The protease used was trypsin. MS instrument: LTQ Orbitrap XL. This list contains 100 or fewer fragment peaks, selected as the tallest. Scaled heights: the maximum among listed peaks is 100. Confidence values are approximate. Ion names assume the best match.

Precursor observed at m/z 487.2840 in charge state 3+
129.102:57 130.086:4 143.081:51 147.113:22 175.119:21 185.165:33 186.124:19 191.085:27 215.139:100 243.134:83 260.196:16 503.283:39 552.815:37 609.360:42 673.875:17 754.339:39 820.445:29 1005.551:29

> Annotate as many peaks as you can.
147.113 y1 +K; 260.196 y2 +L; 820.445 y8; 1005.551 y10 +GK; 503.283 y10 2+; 552.815 y11 2+ +V; 609.360 y12 2+ +L; 673.875 y13 2+ +E; 243.134 b2 +IE; 129.102 y1-H2O; 130.086 y1-NH3; 215.139 a2; 186.124 GK internal

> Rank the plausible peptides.
IELVGKDGSTTVLK
Assignment confidence: 99%
Not ruled out: none in contention